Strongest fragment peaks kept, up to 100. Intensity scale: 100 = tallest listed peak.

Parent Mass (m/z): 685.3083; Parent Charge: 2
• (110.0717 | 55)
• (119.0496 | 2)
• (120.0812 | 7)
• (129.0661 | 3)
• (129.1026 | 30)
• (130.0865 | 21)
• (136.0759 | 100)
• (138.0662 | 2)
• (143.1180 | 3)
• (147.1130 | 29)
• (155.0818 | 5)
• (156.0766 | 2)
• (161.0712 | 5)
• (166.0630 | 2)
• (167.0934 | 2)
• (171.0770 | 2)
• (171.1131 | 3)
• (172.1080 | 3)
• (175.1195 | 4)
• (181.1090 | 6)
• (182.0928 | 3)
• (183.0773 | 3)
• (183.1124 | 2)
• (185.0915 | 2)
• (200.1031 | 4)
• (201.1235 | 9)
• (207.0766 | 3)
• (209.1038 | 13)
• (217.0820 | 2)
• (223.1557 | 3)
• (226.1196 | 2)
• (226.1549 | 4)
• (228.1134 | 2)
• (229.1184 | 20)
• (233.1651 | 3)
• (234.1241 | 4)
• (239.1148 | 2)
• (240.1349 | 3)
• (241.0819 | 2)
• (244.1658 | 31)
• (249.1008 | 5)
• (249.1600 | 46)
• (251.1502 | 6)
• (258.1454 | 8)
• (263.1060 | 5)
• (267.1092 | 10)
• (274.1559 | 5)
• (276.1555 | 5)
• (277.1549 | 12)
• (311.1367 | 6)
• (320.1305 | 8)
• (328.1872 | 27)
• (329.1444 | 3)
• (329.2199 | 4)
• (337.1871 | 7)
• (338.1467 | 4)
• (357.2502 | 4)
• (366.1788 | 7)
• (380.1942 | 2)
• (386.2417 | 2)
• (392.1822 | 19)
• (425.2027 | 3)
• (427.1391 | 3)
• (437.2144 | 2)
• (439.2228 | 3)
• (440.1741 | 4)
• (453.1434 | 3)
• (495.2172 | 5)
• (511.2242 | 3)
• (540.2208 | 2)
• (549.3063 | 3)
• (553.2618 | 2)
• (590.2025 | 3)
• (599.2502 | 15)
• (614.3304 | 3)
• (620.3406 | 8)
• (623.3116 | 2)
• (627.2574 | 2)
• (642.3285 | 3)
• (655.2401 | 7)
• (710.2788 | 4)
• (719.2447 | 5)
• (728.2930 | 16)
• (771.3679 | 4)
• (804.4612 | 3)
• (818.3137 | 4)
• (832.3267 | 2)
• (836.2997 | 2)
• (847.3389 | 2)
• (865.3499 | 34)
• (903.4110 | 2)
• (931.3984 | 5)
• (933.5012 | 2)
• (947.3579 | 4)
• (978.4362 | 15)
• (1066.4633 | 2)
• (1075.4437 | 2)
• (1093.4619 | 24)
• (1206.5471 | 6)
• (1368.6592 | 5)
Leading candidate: YLDLHEC[Carbamidomethyl]YEK (99%)
Theoretical neutral mass: 1368.6020 Da
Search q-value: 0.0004
Observed mass: 1368.602 Da
Order not shown by the fragments: none
Assigned peaks:
m/z 110.0717: H immonium
m/z 129.1026: y1-H2O
m/z 130.0865: y1-NH3
m/z 136.0759: Y immonium
m/z 147.1130: y1
m/z 201.1235: internal LD-CO
m/z 223.1557: internal LH-CO
m/z 229.1184: internal LD
m/z 239.1148: internal HE-CO
m/z 249.1008: internal HE-H2O
m/z 249.1600: a2
m/z 251.1502: internal LH
m/z 258.1454: y2-H2O
m/z 267.1092: internal HE
m/z 276.1555: y2
m/z 277.1549: b2
m/z 366.1788: internal DLH
m/z 380.1942: internal LHE
m/z 392.1822: b3
m/z 427.1391: internal HEC[Carbamidomethyl]
m/z 439.2228: y3
m/z 453.1434: internal EC[Carbamidomethyl]Y
m/z 495.2172: internal DLHE
m/z 540.2208: internal LHEC[Carbamidomethyl]
m/z 590.2025: internal HEC[Carbamidomethyl]Y
m/z 599.2502: y4
m/z 614.3304: a5
m/z 642.3285: b5
m/z 710.2788: y5-H2O
m/z 728.2930: y5
m/z 771.3679: b6
m/z 847.3389: y6-H2O
m/z 865.3499: y6
m/z 931.3984: b7
m/z 978.4362: y7
m/z 1075.4437: y8-H2O
m/z 1093.4619: y8
m/z 1206.5471: y9

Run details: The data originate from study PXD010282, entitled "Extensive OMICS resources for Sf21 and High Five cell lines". Organisms in this study: Spodoptera frugiperda and Trichoplusia ni. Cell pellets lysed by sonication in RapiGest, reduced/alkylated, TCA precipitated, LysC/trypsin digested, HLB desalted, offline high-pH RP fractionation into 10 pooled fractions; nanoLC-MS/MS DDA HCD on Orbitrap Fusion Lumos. Sample conditions: strain: Sf21; material: cells; extract: tryptic peptides, high pH reversed-phase prefractionated; method: MaxQuant Andromeda peak list, HCD FTMS. Protease: trypsin. Peaks come from MaxQuant's processed lists, in which most multiply charged fragments are given as 1+.